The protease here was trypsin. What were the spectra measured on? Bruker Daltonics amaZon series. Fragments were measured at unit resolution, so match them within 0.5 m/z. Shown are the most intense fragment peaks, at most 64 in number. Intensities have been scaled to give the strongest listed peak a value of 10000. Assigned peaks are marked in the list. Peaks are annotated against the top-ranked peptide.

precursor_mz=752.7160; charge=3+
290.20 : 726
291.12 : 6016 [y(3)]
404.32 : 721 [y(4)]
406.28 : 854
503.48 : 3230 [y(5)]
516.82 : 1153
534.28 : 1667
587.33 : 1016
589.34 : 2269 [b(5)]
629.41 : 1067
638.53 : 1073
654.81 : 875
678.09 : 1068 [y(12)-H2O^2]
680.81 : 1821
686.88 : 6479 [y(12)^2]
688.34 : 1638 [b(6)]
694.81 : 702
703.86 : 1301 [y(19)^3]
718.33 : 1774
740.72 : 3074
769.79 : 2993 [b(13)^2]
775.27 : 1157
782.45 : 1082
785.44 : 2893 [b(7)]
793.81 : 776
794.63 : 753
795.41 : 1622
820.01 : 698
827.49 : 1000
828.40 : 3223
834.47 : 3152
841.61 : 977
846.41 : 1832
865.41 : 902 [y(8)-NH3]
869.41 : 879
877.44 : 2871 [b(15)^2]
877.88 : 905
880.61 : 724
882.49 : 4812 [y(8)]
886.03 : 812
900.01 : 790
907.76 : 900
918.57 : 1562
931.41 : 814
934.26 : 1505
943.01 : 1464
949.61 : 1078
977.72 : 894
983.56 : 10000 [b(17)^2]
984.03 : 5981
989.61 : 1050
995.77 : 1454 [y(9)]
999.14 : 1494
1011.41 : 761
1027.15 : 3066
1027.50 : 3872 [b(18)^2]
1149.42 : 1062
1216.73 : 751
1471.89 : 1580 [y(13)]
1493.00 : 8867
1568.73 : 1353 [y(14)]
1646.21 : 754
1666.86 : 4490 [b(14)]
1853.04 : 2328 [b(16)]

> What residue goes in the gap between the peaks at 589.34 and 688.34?
Measured gap 99.00 versus residue mass 99.07: a match to valine (V).

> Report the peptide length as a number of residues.
It contains 20 residues.

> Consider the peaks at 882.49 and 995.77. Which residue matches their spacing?
The observed gap, 113.28, agrees with the residue mass of leucine or isoleucine (L/I), 113.08.

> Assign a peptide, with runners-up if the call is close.
FRDAVVPVFDDLYESVLSGK, 99%

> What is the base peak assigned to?
m/z 983.56 is due to b(17)^2, that is, the first 17 residues (FRDAVVPVFDDLYESVL), charge 2+.

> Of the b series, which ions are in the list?
b5, b6, b7, b13, b14, b15, b16, b17 and b18.

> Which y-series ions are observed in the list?
y3, y4, y5, y8, y9, y12, y13, y14 and y19.

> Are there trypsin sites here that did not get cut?
1, on the C-terminal side of R2.